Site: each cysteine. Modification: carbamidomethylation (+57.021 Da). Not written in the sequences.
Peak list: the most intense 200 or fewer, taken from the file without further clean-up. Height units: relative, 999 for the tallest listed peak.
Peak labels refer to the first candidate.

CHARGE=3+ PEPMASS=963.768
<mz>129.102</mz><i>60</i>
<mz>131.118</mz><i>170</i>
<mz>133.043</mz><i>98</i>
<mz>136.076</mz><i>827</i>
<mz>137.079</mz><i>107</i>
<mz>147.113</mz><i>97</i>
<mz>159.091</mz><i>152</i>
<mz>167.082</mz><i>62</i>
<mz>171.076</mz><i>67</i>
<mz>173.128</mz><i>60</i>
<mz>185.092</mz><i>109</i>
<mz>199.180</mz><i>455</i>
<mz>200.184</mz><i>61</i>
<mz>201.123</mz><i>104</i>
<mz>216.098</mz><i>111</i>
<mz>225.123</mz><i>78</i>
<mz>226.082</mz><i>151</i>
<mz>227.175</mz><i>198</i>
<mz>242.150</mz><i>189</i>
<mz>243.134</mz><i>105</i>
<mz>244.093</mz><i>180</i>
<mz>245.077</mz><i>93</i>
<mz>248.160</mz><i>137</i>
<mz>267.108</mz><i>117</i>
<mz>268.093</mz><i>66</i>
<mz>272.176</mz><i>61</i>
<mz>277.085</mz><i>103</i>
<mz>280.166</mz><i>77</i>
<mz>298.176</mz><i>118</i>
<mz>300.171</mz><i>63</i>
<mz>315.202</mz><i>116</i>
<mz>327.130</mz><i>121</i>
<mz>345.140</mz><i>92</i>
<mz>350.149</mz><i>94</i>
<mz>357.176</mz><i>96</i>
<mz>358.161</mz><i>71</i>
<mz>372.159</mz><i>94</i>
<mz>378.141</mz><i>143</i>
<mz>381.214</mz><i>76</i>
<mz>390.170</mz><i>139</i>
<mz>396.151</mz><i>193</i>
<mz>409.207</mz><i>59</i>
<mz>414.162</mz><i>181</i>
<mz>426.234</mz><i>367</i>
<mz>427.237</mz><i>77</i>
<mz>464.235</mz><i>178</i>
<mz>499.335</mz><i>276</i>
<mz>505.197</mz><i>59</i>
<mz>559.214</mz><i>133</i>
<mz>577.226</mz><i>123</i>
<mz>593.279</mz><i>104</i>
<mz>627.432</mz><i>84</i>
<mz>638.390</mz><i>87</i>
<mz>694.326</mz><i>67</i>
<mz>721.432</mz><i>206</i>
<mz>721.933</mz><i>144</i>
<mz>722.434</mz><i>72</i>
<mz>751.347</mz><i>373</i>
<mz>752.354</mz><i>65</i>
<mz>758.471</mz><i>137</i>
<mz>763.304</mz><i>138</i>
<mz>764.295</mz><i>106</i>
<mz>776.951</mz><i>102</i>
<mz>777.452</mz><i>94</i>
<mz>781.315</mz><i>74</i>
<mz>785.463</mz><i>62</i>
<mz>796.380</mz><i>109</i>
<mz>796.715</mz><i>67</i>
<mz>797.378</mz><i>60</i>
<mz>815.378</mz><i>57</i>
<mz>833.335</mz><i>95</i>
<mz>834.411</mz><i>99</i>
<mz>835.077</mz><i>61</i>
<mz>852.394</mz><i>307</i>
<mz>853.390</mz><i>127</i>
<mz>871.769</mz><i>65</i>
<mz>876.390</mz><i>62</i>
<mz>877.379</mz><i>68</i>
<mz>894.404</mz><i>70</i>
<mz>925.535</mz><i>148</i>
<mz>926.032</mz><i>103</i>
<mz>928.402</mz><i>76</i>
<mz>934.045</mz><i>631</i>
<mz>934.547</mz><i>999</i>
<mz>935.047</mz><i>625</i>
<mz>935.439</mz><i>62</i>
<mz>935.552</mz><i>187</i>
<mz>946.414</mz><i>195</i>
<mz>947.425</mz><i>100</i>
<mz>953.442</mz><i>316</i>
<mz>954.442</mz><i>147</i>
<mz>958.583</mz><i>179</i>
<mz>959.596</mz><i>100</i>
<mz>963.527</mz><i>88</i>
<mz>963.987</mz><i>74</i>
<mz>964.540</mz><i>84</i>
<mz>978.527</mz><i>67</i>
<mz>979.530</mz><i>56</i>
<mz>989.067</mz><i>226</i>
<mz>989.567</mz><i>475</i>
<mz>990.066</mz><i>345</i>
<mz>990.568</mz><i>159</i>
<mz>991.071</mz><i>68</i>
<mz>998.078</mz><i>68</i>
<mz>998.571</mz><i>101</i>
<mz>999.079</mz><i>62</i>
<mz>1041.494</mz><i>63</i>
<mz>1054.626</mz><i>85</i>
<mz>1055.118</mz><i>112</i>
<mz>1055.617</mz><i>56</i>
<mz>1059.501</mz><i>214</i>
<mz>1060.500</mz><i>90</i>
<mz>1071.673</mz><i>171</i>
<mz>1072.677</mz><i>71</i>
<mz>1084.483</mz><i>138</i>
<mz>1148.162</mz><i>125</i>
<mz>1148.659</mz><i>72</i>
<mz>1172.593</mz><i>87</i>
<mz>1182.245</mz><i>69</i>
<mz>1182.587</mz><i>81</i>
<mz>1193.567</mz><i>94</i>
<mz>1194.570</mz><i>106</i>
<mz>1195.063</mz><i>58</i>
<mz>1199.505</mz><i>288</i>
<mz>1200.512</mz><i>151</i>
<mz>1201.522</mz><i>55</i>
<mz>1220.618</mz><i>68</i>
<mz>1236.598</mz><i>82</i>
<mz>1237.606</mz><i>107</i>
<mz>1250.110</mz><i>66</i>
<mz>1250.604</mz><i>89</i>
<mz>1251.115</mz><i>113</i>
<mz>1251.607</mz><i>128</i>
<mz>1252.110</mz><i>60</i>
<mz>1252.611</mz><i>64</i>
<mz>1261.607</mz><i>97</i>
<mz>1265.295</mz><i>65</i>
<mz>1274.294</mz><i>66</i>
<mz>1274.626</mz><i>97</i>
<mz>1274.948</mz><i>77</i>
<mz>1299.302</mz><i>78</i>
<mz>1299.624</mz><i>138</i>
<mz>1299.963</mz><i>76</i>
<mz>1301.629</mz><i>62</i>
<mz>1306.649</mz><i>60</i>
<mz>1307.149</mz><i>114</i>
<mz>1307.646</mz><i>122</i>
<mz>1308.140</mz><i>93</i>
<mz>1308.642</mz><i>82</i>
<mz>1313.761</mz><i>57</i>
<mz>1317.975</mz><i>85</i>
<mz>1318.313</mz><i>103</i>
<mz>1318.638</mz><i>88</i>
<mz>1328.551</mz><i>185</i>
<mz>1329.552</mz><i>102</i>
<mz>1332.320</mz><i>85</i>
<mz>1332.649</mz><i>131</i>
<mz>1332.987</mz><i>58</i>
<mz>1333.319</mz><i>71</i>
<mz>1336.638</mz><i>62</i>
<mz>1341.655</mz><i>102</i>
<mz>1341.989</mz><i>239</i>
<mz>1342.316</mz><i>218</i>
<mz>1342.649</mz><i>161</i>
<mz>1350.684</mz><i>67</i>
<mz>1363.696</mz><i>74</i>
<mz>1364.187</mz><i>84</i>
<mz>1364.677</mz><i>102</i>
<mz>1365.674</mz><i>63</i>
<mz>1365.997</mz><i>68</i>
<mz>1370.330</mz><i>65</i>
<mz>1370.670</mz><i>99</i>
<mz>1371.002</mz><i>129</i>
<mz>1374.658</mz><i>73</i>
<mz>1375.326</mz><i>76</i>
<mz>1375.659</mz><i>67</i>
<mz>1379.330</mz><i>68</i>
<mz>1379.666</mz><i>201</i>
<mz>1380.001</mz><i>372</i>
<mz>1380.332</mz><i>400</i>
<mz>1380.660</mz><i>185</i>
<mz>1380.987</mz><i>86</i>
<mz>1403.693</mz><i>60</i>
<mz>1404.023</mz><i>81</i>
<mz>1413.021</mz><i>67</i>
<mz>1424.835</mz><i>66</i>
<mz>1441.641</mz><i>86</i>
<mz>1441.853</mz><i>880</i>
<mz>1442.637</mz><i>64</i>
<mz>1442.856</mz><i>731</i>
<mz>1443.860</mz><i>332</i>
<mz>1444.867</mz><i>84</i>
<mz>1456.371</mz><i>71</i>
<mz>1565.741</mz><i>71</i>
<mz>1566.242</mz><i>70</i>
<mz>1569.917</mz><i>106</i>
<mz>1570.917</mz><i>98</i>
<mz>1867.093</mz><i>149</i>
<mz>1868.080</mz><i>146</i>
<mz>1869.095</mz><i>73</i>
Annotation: 129.102: y(1)-H2O; 147.113: y(1); 199.180: a(2); 200.184: a(2)+i; 227.175: b(2); 248.160: y(2); 327.130: internal TQD-H2O; 345.140: internal TQD; 358.161: internal IDE; 372.159: internal LEM[Oxidation]-H2O; 390.170: internal LEM[Oxidation]; 464.235: y(4); 505.197: internal M[Oxidation]LED; 593.279: y(5); 694.326: y(6); 751.347: y(7); 752.354: y(7)+i; 815.378: b(7); 852.394: y(8); 853.390: y(8)+i; 928.402: b(8)-H2O; 935.439: y(9)-H2O; 946.414: b(8); 947.425: b(8)+i; 953.442: y(9); 954.442: y(9)+i; 1041.494: b(9)-H2O; 1059.501: b(9); 1060.500: b(9)+i; 1084.483: y(10); 1172.593: b(10); 1199.505: y(11); 1200.512: y(11)+i; 1201.522: y(11)+2i; 1301.629: b(11); 1328.551: y(12); 1329.552: y(12)+i; 1441.641: y(13); 1442.637: y(13)+i
Likeliest peptide: LIDETQDMLLEM[Oxidation]LEDMTTGTESETK
Conf.: near certain
PTMs: oxidation on M12
Monoisotopic mass: 2888.2865 Da
Explained intensity: 20%

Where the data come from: Proteins were proteolysed with trypsin. Instrument = Orbitrap Exploris 480; fragmentation = HCD.